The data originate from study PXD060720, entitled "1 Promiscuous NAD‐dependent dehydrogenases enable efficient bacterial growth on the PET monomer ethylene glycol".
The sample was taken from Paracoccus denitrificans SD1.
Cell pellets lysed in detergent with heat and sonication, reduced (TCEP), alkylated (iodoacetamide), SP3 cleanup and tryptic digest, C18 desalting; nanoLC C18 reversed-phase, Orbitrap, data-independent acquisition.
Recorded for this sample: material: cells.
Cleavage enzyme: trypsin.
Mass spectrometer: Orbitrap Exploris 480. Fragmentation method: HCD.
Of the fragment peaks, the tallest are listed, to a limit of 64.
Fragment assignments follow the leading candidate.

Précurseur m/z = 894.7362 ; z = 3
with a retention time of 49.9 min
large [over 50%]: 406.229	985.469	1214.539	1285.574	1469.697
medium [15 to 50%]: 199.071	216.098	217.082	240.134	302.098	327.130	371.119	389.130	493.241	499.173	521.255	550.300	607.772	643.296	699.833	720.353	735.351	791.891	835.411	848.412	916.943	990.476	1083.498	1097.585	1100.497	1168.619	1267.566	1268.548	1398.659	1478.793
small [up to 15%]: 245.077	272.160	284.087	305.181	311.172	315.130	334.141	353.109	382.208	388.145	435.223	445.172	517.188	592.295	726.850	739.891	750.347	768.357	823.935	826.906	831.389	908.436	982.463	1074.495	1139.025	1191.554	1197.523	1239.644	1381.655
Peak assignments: 305.181 (y(3)); 406.229 (y(4)); 521.255 (y(5)); 592.295 (y(6)); 720.353 (y(7)); 848.412 (y(8)); 985.469 (y(9)); 493.241 (y(9)^2); 1100.497 (y(10)); 1214.539 (y(11)); 607.772 (y(11)^2); 1285.574 (y(12)); 643.296 (y(12)^2); 1398.659 (y(13)); 699.833 (y(13)^2); 1469.697 (y(14)); 735.351 (y(14)^2); 791.891 (y(15)^2); 835.411 (y(16)^2); 916.943 (y(17)^2); 990.476 (y(18)^2); 1083.498 (y(20)^2); 302.098 (b(3)); 389.130 (b(4)); 517.188 (b(5)); 1268.548 (b(24)^2); 831.389 (y(8)-17); 1267.566 (y(12)-18); 908.436 (y(17)-17^2); 1074.495 (y(20)-18^2); 1139.025 (y(21)-17^2); 284.087 (b(3)-18); 371.119 (b(4)-18); 499.173 (b(5)-18); 199.071 (ES-18 internal); 216.098 (SQ internal); 217.082 (ES internal); 245.077 (DE internal); 272.160 (SIA internal); 315.130 (QGE internal); 334.141 (GEF internal); 435.223 (YSIA internal)
Leading candidate: GDESQGEFYSIAIANN(deam)HQQADTGTK
How sure: 95%
Formula: C112H168N32O45; Calculated monoisotopic mass: 2681.1841 Da; Mass error: +1.0 ppm; Backbone bonds with an ion: 20 of 24; Observed mass: 2681.187 Da; Order taken from the database: G1-E3, G6-E7, G23-T24